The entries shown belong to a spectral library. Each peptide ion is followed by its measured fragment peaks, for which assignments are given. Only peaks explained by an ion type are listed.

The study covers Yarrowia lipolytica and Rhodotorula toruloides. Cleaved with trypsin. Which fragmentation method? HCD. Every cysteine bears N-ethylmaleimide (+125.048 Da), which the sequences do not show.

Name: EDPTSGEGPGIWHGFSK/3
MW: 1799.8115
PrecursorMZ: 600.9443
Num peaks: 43
129.101 27 y1-18
130.085 20 y1-17
147.112 28 y1
155.080 24 int(GP)
159.091 32 imm(W)
171.112 127 int(GI)
181.096 34 int(PT-18)
187.070 22 int(GE)
199.107 97 int(PT)
217.081 71 a2
227.065 112 b2-18
234.144 47 y2
245.076 85 b2
268.128 49 int(PTS-18)
286.137 24 int(PTS)
324.118 23 b3-18
381.191 48 y6^2
425.165 52 b4-18
438.234 120 y4
472.204 37 int(PTSGE)
514.769 138 y9^2
519.587 999 y15^3
534.271 20 y10-18^2
543.279 323 y10^2
575.293 126 y5
598.797 40 y11-18^2
607.801 50 y11^2
627.306 27 y12-18^2
636.311 328 y12^2
670.821 71 y13-18^2
679.827 518 y13^2
721.345 49 y14-18^2
730.351 295 y14^2
761.371 227 y6
769.873 53 y15-18^2
778.877 489 y15^2
836.390 20 y16^2
874.456 29 y7
931.477 74 y8
1028.530 98 y9
1085.550 117 y10
1271.612 24 y12
1358.647 28 y13
Reliability: very high